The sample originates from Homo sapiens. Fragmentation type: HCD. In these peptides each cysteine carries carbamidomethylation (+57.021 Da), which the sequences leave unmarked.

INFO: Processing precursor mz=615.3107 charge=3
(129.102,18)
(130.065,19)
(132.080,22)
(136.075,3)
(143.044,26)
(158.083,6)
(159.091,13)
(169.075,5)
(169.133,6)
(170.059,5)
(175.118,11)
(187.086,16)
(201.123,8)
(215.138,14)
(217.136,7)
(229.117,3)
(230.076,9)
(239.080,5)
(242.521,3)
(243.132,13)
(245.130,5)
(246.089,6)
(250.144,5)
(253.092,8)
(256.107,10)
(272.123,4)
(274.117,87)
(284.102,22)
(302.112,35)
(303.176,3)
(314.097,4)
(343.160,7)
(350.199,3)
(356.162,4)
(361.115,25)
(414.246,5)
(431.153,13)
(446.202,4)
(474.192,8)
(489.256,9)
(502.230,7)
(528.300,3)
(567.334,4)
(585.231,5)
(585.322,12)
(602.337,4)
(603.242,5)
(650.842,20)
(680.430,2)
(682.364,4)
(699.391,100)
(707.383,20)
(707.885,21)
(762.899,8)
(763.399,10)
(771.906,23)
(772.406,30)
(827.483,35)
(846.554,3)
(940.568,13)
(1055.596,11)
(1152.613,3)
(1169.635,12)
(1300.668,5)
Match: DWELMNDIKPIWQR [99%]
Modified residues: none
Precursor mass error: +0.9 ppm
Explained intensity: 75%
Bond coverage: 12 of 13
Source protein: Endoplasmin (HSP90B1, P14625)
Residues: 332-345
Residues whose order the peaks leave open: D1-W2
Ion assignments: 175.118 [y1]; 303.176 [y2]; 489.256 [y3]; 245.130 [y3++]; 602.337 [y4]; 699.391 [y5]; 350.199 [y5++]; 827.483 [y6]; 414.246 [y6++]; 940.568 [y7]; 1055.596 [y8]; 528.300 [y8++]; 1169.635 [y9]; 585.322 [y9++]; 1300.668 [y10]; 650.842 [y10++]; 707.383 [y11++]; 771.906 [y12++]; 302.112 [b2]; 431.153 [b3]; 682.364 [y5-NH3]; 1152.613 [y9-NH3]; 762.899 [y12-H2O++]; 284.102 [b2-H2O]; 274.117 [a2]; 201.123 [int. DI-CO]; 215.138 [int. EL-CO]; 229.117 [int. DI]; 230.076 [int. ND]; 243.132 [int. EL]; 246.089 [int. MN]; 343.160 [int. NDI]; 361.115 [int. MND]; 159.091 [imm(W)]; 707.885 [y11++ isotope]; 763.399 [y12-H2O++ isotope]; 772.406 [y12++ isotope]